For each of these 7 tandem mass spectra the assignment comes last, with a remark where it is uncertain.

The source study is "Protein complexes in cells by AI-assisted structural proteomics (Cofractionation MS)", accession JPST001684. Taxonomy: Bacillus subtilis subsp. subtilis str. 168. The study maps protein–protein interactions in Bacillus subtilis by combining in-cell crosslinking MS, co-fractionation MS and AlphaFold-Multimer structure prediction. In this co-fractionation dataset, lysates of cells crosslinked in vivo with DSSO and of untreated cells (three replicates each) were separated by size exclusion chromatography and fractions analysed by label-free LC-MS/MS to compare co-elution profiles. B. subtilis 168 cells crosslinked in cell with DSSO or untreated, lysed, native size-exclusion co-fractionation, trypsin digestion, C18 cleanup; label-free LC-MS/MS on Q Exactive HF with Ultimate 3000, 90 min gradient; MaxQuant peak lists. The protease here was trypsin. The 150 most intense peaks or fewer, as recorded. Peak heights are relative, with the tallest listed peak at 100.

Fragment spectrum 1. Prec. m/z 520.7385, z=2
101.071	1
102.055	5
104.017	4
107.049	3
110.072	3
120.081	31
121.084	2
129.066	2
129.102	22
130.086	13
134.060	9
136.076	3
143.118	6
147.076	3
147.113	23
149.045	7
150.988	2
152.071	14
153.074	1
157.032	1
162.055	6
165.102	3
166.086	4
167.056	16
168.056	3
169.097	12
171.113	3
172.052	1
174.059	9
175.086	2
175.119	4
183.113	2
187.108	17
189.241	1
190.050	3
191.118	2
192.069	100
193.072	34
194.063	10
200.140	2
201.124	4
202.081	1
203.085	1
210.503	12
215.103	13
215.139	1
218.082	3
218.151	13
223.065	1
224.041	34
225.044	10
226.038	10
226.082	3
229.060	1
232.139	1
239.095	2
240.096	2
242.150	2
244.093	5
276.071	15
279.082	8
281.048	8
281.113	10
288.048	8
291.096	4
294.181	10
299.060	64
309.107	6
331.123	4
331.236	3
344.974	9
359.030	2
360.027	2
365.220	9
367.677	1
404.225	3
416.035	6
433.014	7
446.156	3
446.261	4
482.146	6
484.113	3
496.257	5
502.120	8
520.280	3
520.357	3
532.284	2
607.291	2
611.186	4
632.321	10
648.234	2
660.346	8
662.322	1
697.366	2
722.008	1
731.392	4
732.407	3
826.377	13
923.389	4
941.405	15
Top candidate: VDSNEMAFK (confident)
Modifications: none | Share of listed intensity explained: 24% | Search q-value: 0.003 | Observed mass: 1039.462 Da
Peak assignments:
147.11 y1+
294.18 y2+
365.22 y3+
496.26 y4+
826.38 y7+
941.41 y8+
215.10 b2+
129.10 y1-H2O+
130.09 y1-NH3+
607.29 y5-H2O+
923.39 y8-H2O+
187.11 a2+
331.12 internal SNE
446.16 internal DSNE
102.06 E immonium
120.08 F immonium
121.08 F immonium iso1

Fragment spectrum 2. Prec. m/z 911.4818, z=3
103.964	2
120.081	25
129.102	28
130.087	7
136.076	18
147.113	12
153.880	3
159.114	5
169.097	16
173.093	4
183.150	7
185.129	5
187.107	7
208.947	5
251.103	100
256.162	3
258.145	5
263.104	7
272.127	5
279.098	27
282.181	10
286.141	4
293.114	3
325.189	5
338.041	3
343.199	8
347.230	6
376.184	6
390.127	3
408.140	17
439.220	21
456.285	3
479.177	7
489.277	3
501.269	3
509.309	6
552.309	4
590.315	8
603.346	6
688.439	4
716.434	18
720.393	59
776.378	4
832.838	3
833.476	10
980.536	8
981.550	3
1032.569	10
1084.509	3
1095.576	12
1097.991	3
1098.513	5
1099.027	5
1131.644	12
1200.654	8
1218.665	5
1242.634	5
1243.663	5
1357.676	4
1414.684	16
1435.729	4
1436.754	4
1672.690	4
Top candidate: KVDFLITTGGVSVGDFDFLPAIYEK with an M+1 precursor (confident)
Modifications: none | Share of listed intensity explained: 59% | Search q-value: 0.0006 | Observed mass: 2731.424 Da (M+1 peak)
Peak assignments:
147.11 y1+
439.22 y3+
552.31 y4+
720.39 y6+
833.48 y7+
980.54 y8+
1095.58 y9+
1242.63 y10+
1357.68 y11+
1414.68 y12+
343.20 b3+
603.35 b5+
716.43 b6+
1032.57 b10+
1131.64 b11+
1218.67 b12+
129.10 y1-H2O+
130.09 y1-NH3+
258.15 y2-H2O+
325.19 b3-H2O+
1200.65 b12-H2O+
688.44 a6+
159.11 internal VS-CO
169.10 internal PA
185.13 internal AI
187.11 internal VS
263.10 internal DF
272.13 internal VGD
282.18 internal LPA
293.11 internal YE
376.18 internal DFL
120.08 F immonium
136.08 Y immonium

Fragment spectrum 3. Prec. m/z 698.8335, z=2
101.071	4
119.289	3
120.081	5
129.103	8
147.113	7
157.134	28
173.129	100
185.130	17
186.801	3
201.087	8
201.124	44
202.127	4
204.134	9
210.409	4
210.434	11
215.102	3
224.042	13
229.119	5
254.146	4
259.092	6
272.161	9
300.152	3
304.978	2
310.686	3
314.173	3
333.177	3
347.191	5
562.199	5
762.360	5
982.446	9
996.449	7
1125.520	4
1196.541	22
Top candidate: no confident match
Observed mass: 1395.652 Da

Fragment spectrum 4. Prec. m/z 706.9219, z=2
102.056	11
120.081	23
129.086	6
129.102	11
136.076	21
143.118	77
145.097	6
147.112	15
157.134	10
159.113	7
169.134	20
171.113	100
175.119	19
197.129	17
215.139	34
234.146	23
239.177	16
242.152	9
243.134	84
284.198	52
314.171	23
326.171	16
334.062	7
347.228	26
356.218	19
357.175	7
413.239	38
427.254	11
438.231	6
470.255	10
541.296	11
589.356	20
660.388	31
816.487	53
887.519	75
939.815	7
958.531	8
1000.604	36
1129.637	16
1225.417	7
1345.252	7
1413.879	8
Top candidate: unidentified
Observed mass: 1411.829 Da

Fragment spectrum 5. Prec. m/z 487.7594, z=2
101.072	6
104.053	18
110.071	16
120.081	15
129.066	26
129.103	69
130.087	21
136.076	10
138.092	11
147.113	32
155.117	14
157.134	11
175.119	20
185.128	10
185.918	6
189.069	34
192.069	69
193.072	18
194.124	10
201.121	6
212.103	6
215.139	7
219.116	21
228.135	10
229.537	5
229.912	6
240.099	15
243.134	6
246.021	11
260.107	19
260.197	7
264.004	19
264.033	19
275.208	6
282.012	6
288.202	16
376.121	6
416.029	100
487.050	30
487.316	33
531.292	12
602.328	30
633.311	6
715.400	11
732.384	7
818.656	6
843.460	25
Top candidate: MGALANE(+14.02)VR (likely)
Observed mass: 973.504 Da
Peak assignments:
175.12 y1+
531.29 y4+
602.33 y5+
843.46 y8+
189.07 b2+
260.11 b3+
104.05 M immonium

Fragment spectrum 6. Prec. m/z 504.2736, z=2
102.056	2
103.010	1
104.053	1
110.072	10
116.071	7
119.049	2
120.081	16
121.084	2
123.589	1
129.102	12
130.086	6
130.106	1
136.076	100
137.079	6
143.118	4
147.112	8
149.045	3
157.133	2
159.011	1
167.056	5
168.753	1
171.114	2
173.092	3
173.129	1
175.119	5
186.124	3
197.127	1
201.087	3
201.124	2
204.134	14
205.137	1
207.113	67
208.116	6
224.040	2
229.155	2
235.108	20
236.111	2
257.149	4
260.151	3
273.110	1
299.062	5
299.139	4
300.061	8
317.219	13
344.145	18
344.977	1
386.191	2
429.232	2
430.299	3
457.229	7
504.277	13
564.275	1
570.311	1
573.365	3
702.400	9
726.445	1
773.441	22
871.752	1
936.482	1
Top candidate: AYAEE(+14.02)LLGK (likely) / AYAE(+14.02)ELLGK (unlikely)
The fragments leave the site open.
Observed mass: 1006.533 Da
Peak assignments for the leading candidate:
147.11 y1+
204.13 y2+
317.22 y3+
430.30 y4+
573.37 y5+
702.40 y6+
773.44 y7+
235.11 b2+
129.10 y1-H2O+
130.09 y1-NH3+
186.12 y2-H2O+
207.11 a2+
504.28 precursor++
143.12 internal LG-CO
171.11 internal LG
173.09 internal AE-CO
201.09 internal AE
229.16 internal E(+14.02)L-CO
257.15 internal E(+14.02)L
273.11 internal EE(+14.02)
344.15 internal AEE(+14.02)
386.19 internal EE(+14.02)L
457.23 internal AEE(+14.02)L
102.06 E immonium
136.08 Y immonium
130.11 y1-H2O+ iso1
137.08 Y immonium iso1
205.14 y2+ iso1
208.12 a2+ iso1
236.11 b2+ iso1

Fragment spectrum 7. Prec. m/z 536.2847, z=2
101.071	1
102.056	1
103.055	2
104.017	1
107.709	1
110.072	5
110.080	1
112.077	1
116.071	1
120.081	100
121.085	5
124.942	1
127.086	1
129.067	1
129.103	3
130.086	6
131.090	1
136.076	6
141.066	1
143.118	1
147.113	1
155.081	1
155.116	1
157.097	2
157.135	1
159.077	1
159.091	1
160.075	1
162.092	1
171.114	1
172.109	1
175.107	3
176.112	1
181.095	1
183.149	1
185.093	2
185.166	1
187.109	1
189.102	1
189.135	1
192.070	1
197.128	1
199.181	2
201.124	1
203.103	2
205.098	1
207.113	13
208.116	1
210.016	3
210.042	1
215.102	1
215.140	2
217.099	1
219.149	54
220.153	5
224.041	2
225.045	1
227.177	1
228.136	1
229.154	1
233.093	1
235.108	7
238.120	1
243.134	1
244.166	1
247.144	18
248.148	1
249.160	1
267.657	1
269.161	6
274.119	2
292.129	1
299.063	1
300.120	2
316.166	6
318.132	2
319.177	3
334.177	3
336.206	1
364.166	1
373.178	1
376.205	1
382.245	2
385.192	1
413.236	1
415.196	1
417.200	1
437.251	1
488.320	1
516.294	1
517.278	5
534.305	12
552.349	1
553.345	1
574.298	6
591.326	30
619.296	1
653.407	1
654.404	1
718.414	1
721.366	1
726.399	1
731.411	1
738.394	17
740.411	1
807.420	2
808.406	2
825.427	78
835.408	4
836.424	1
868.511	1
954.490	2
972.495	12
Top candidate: VFSFGPTFR(+14.02) (probable)
Modifications: methylation on R9 | Share of listed intensity explained: 81% | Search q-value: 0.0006 | Observed mass: 1070.555 Da
Peak assignments:
189.14 y1+
336.21 y2+
437.25 y3+
534.31 y4+
267.66 y4++
591.33 y5+
738.39 y6+
825.43 y7+
972.50 y8+
247.14 b2+
334.18 b3+
172.11 y1-NH3+
319.18 y2-NH3+
516.29 y4-H2O+
517.28 y4-NH3+
574.30 y5-NH3+
721.37 y6-NH3+
807.42 y7-H2O+
808.41 y7-NH3+
954.49 y8-H2O+
316.17 b3-H2O+
219.15 a2+
127.09 internal GP-CO
155.08 internal GP
205.10 internal FG
207.11 internal FS-CO
217.10 internal FS-H2O
235.11 internal FS
274.12 internal SFG-H2O
292.13 internal SFG
120.08 F immonium
121.09 F immonium iso1
208.12 internal FS-CO iso1
220.15 a2+ iso1
248.15 b2+ iso1